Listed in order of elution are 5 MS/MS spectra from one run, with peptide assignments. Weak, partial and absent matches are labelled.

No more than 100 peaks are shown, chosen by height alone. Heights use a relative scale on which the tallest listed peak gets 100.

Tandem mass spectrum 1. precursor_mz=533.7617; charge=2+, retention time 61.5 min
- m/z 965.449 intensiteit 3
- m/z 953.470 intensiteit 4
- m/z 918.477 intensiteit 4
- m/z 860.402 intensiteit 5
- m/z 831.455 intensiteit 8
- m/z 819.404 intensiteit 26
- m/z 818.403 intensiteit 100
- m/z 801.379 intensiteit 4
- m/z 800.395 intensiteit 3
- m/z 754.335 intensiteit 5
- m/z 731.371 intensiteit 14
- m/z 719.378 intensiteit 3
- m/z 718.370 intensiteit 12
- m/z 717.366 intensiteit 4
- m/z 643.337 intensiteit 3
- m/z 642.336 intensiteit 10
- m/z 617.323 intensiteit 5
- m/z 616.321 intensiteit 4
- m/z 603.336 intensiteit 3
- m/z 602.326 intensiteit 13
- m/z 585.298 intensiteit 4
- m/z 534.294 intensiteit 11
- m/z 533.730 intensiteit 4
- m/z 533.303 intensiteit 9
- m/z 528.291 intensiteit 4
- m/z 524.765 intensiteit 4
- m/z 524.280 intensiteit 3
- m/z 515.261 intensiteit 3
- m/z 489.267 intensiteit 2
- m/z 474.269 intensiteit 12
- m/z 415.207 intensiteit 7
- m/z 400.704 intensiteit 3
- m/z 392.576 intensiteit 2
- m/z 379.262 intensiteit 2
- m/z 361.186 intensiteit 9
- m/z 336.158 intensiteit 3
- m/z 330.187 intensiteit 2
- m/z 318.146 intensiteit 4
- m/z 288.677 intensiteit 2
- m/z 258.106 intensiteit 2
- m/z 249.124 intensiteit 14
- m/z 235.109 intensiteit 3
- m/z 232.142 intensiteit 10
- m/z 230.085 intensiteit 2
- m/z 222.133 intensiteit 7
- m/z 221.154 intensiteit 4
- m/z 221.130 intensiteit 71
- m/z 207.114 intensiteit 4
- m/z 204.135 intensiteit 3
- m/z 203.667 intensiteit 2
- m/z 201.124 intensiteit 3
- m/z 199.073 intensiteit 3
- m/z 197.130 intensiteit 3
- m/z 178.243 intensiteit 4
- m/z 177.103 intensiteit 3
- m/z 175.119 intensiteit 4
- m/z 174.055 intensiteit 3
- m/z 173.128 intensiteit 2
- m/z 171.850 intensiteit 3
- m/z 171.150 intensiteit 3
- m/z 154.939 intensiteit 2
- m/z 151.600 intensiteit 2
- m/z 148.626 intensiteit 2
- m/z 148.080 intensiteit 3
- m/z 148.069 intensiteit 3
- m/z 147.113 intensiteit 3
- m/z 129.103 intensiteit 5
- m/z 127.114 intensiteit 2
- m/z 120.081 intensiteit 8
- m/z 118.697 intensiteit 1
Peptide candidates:
1. TFSEQIEGR (very high, 99%)
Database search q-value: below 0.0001
Source protein: 5'-nucleotidase (CELE_Y10G11A.1, Q95ZJ9)
Protein's organism: Caenorhabditis elegans
Residues the ladder does not order: T1-F2
Assignments:
120.08,imm. F
175.12,y1+
207.11,int. FS-CO
221.13,a2+
222.13,a2+ isotope
232.14,y2+
235.11,int. FS
249.12,b2+
318.15,b3-H2O+
336.16,b3+
361.19,y3+
400.70,y7-H2O++
474.27,y4+
585.30,y5-NH3+
602.33,y5+
731.37,y6+
800.40,y7-H2O+
801.38,y7-NH3+
818.40,y7+
819.40,y7+ isotope

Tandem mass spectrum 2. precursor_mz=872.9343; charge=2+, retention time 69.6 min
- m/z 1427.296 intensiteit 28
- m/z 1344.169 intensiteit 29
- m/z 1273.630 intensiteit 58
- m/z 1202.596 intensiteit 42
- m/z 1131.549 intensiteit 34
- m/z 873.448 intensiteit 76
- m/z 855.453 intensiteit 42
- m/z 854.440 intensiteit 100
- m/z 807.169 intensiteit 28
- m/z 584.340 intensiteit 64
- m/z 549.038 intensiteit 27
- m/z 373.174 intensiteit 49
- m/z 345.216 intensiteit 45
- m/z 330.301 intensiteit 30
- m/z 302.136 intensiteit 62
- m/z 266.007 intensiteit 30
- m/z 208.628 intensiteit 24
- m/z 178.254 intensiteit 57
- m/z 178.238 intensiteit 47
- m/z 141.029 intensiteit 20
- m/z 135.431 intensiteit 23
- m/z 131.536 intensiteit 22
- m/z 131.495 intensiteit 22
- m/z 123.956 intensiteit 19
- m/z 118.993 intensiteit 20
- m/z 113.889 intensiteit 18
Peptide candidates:
1. SDVAVAADTTETPAAPTK (high, 90%)
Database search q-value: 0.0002
Source protein: Histone H1.4 (hil-4, O17536)
Protein's organism: Caenorhabditis elegans
Residues the ladder does not order: S1-V3, D8-T12, P13-A15, P16-K18
Assignments:
302.14,b3+
345.22,y3+
373.17,b4+
584.34,y6+
1131.55,y11+
1202.60,y12+
1273.63,y13+

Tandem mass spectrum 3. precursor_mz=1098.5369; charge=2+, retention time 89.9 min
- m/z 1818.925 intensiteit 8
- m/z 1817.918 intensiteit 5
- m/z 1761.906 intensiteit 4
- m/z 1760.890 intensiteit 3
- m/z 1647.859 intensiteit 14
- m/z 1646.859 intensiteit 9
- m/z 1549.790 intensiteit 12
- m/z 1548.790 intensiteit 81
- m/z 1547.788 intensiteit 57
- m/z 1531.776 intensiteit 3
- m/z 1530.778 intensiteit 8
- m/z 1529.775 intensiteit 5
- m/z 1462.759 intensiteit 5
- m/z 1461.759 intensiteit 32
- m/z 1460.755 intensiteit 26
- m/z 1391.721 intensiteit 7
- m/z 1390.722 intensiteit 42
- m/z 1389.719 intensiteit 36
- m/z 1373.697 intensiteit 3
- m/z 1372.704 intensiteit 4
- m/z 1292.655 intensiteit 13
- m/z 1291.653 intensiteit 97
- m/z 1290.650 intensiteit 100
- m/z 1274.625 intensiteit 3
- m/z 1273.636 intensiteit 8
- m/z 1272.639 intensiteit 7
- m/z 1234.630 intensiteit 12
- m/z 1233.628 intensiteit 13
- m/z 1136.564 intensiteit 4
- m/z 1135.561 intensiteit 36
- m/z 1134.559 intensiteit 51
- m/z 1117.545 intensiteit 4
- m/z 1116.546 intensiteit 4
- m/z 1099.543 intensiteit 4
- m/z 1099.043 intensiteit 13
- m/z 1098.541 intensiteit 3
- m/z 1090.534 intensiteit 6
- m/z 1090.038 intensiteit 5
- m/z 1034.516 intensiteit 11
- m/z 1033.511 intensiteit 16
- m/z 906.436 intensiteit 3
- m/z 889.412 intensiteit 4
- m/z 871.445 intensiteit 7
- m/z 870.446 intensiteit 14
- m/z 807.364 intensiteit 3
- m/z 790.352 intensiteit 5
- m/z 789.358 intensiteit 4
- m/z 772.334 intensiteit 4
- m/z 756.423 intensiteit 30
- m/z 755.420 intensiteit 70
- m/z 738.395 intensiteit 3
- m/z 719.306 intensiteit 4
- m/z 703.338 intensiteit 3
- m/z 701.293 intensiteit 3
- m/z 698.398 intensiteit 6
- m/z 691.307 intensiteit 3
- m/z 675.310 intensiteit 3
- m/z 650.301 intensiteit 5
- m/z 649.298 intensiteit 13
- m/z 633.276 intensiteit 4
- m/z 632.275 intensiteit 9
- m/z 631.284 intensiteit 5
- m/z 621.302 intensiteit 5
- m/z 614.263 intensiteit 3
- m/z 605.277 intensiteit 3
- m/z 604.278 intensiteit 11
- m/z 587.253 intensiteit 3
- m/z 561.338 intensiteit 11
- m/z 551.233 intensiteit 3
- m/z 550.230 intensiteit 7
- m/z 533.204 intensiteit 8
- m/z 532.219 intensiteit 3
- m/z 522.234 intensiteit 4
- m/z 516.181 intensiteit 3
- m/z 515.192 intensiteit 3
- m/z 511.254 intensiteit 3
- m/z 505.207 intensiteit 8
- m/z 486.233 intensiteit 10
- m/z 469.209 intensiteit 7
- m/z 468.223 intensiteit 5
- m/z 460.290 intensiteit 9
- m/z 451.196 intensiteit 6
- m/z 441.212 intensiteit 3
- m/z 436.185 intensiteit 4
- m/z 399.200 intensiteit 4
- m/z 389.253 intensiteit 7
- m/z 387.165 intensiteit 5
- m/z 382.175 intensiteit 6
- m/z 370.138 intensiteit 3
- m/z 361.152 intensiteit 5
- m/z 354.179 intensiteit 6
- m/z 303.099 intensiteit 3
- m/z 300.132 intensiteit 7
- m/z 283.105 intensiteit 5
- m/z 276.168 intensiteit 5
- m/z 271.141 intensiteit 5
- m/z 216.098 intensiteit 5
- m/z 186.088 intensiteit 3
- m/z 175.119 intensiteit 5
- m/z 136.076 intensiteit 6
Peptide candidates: unidentified

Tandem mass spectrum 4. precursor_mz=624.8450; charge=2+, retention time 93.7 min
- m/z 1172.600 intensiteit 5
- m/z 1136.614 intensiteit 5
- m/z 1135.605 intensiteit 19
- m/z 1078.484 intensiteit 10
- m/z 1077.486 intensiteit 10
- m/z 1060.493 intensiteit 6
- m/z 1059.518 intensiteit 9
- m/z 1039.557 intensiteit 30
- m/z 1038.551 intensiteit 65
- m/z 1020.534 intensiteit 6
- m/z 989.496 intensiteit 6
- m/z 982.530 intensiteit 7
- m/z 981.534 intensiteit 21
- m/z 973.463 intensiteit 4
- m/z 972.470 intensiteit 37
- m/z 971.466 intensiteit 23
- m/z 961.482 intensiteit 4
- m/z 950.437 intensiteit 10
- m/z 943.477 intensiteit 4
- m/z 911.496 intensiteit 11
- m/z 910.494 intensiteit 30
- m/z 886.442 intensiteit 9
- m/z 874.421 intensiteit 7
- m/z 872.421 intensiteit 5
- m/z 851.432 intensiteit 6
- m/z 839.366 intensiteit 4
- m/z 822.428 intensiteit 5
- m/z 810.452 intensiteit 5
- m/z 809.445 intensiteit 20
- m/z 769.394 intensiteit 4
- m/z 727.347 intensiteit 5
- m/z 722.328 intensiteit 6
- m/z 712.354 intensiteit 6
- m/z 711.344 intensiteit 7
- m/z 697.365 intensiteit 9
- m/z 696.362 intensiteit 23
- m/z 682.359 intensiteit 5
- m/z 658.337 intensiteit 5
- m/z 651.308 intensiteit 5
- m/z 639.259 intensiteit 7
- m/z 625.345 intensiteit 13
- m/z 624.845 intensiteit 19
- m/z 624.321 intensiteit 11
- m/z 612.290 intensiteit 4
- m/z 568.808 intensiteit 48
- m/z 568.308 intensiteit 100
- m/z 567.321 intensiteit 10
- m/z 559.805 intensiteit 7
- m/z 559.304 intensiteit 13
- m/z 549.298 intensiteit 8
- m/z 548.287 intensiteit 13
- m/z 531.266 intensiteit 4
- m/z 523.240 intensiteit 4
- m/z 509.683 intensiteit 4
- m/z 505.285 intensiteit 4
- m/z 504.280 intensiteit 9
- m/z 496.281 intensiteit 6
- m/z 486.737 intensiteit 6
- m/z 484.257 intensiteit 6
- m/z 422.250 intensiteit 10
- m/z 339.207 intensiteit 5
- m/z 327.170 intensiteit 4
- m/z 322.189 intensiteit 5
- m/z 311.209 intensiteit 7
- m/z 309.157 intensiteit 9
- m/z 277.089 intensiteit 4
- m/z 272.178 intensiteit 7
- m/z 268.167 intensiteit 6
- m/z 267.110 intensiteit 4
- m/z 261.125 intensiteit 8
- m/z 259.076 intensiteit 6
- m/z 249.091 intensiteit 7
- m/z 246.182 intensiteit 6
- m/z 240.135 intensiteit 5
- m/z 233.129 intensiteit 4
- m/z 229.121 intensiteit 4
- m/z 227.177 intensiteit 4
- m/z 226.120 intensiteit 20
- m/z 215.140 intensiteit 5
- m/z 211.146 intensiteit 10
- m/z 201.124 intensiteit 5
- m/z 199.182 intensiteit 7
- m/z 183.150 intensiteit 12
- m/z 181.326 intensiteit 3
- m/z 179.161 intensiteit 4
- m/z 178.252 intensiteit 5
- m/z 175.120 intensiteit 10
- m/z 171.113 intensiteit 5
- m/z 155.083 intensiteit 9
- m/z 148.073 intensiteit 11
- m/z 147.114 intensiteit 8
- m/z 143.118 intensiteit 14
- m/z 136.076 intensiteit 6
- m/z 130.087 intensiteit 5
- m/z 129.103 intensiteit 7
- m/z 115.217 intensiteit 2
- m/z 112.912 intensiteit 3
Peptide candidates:
1. LPGATIEASYVK (very high, 99%)
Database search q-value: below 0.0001
Source protein: Adenine phosphoribosyltransferase (aprt-1, P91455)
Protein's organism: Caenorhabditis elegans
Residues the ladder does not order: S9-Y10
Assignments:
129.10,y1-H2O+
130.09,y1-NH3+
136.08,imm. Y
147.11,y1+
155.08,int. PG
183.15,a2+
211.15,b2+
215.14,int. TI
226.12,int. PGA
246.18,y2+
268.17,b3+
311.21,a4+
327.17,int. PGAT
339.21,b4+
496.28,y4+
559.30,y11-H2O++
559.81,y11-H2O++ isotope
567.32,y5+
568.31,y11++
568.81,y11++ isotope
696.36,y6+
697.37,y6+ isotope
809.45,y7+
810.45,y7+ isotope
910.49,y8+
911.50,y8+ isotope
981.53,y9+
982.53,y9+ isotope
1020.53,y10-H2O+
1038.55,y10+
1039.56,y10+ isotope
1135.61,y11+
1136.61,y11+ isotope

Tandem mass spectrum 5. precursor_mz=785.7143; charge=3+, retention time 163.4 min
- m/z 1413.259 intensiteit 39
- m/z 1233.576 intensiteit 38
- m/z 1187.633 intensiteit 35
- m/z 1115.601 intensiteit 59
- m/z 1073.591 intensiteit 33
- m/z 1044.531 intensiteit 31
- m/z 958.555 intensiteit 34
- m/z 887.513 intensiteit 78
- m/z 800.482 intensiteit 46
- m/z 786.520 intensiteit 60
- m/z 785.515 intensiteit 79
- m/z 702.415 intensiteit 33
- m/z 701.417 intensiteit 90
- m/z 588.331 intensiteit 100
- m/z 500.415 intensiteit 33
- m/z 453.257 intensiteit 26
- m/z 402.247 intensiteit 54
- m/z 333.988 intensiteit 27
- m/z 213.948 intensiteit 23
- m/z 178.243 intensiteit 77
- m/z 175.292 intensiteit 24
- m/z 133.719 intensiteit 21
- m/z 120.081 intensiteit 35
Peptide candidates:
1. TEDM(+15.99)SNLTFLNDASVLWNLR (high, 90%)
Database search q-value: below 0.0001
Source protein: Myosin-1 (myo-1, P02567)
Protein's organism: Caenorhabditis elegans
Residues the ladder does not order: T1-L10, N18-R20
Assignments:
120.08,imm. F
402.25,y3+
588.33,y4+
701.42,y5+
702.42,y5+ isotope
800.48,y6+
887.51,y7+
958.56,y8+
1073.59,y9+
1187.63,y10+

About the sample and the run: Source species: Caenorhabditis elegans. Conditions of this sample: material: whole body; genotype: wild type; treatment: Pseudomonas lurida MYb11; time: 12 h post L4 (young adult); medium: peptone-free medium plates. Digest: trypsin. Setup: Orbitrap Fusion Lumos, HCD.